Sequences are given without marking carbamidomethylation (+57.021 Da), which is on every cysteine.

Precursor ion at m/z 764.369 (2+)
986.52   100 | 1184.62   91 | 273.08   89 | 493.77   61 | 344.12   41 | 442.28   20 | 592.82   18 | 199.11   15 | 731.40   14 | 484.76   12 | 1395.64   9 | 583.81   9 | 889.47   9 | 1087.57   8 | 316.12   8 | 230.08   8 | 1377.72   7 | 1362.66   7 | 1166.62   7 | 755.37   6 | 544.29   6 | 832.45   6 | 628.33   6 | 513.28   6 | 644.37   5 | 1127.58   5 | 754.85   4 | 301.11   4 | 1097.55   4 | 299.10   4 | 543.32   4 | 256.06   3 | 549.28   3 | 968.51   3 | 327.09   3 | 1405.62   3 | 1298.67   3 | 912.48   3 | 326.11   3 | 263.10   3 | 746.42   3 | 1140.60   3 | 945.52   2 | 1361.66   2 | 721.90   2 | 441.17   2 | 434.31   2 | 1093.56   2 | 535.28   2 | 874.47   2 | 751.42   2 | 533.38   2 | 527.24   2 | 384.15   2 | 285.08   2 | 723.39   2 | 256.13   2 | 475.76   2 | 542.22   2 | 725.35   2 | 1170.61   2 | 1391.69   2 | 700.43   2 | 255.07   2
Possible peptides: {"(carb)-NDAPTPGTSTTPGLR": 0.99}
Modifications: carbamylation on the N-terminus
Calculated mass: 1526.7325 Da
Matched intensity: 83%
Bonds covered: 10 of 14
From protein: Transducin-like enhancer protein 3 (TLE3, Q04726)
Residues: 324-338
Precursor neutral mass: 1526.723 Da
Annotated peaks:
442.28: y4
543.32: y5
644.37: y6
731.40: y7
832.45: y8
889.47: y9
986.52: y10
493.77: y10++
1087.57: y11
544.29: y11++
1184.62: y12
592.82: y12++
628.33: y13++
273.08: b2
344.12: b3
441.17: b4
542.22: b5
968.51: y10-H2O
484.76: y10-H2O++
535.28: y11-H2O++
1166.62: y12-H2O
583.81: y12-H2O++
255.07: b2-H2O
256.06: b2-NH3
326.11: b3-H2O
327.09: b3-NH3
316.12: a3
755.37: precursor-H2O++
199.11: int. PT
256.13: int. TPG

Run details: Derived from Homo sapiens. Sample details: strain: BT-474; material: cultured breast cancer cells; extract: full proteome, hydrophilic strong anion exchange fractionation; fraction: 4. Enzyme used for proteolysis: trypsin. Fragmentation was done with HCD.